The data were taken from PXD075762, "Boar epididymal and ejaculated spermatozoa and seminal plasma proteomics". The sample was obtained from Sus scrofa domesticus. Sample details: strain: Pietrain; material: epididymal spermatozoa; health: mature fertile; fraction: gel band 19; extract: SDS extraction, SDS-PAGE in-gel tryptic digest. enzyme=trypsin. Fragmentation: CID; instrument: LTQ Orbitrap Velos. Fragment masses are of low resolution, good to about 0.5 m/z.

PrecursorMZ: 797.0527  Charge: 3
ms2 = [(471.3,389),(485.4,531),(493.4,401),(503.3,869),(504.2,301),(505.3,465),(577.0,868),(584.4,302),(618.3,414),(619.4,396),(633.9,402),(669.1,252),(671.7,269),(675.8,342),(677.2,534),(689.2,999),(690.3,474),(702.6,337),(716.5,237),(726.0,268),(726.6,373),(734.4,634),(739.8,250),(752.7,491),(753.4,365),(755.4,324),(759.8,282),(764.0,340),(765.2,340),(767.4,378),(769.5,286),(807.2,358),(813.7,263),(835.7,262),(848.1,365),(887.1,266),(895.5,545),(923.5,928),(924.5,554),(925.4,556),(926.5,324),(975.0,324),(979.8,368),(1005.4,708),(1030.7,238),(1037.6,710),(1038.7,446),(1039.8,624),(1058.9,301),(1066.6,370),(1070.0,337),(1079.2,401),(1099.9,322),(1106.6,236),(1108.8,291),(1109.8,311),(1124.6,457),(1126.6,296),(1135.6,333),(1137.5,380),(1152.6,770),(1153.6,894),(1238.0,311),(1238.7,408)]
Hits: {"YAFGQEKNVSLNN[+0.9840]FSADQVTR": 0.70, "YAFGQEKNVSLN[+0.9840]NFSADQVTR": 0.15, "YAFGQEKNVSLNNFSADQ[+0.9840]VTR": 0.05}
These differ only in where the modification sits.
Marked peaks, assuming the first: y4 = 503.3 | y4 isotope = 504.2 | y10++ = 577.0 | y5 = 618.3 | y12++ = 677.2 | y13++ = 726.6 | y8 = 923.5 | y8 isotope = 924.5 | b9 = 1037.6 | b9 isotope = 1038.7 | b10-H2O = 1106.6 | b10 = 1124.6 | y10 = 1152.6